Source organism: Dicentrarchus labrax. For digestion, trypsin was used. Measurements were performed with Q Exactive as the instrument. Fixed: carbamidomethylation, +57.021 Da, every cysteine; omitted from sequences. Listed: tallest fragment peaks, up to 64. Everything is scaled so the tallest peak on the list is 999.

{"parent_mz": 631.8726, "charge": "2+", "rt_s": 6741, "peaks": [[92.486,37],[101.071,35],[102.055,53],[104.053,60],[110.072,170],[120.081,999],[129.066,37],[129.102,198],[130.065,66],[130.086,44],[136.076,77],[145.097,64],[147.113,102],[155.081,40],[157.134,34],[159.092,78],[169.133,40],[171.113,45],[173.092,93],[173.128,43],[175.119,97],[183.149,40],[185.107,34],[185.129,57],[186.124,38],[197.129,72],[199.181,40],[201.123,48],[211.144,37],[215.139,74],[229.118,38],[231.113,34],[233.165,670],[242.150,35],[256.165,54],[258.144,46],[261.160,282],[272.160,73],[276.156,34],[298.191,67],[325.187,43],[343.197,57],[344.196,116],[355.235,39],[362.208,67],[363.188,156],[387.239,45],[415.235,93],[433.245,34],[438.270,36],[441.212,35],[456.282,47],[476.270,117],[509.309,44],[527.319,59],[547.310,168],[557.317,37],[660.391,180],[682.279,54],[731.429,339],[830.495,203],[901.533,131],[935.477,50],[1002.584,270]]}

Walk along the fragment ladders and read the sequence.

The uncharged mass of the precursor at m/z 631.8726 (2+) is 1261.731 Da.

y ions read from the C-terminal end; the starting point is water plus a proton (19.018):
y1 147.113: +128.095 = K
y2 276.156: +129.043 = E
y3 363.188: +87.032 = S
y4 476.270: +113.082 = L/I
y5 547.310: +71.040 = A
y6 660.391: +113.081 = L/I
y7 731.429: +71.038 = A
y8 830.495: +99.066 = V
y9 901.533: +71.038 = A
y10 1002.584: +101.051 = T
Last y ion to MH+: 260.15 = maybe F + L/I; order not shown

The b series is read from the N-terminus and starts from a proton (1.007):
b2 261.160: +260.153 = maybe F + L/I; order not shown
b3 362.208: +101.048 = T
b4 433.245: +71.037 = A

So far the sequence reads [260.153 Da]TAVALALSEK, with masses in place of the unread parts. Leu and Ile weigh the same, so both are written L.

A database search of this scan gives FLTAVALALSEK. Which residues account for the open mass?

FL weighs 260.152, for the gap of 260.153.
Its calculated mass is 1261.728 Da, and the precursor gives 1261.731.

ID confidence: 99%
Ion assignments:
  102.06 immonium E
  120.08 immonium F
  129.10 y1-H2O
  130.09 y1-NH3
  145.10 internal TA-CO
  147.11 y1
  155.08 internal TA-H2O
  157.13 internal AL-CO
  171.11 internal AV
  173.09 internal TA
  173.13 internal LS-CO
  185.13 internal AL
  197.13 internal LT-H2O
  201.12 internal LS
  215.14 internal LT
  233.17 a2
  242.15 internal AVA
  256.17 internal ALA
  258.14 y2-H2O
  261.16 b2
  272.16 internal TAV
  276.16 y2
  343.20 internal TAVA
  344.20 b3-H2O
  355.24 internal AVAL
  362.21 b3
  363.19 y3
  415.24 b4-H2O
  433.25 b4
  476.27 y4
  547.31 y5
  660.39 y6
  731.43 y7
  830.50 y8
  901.53 y9
  1002.58 y10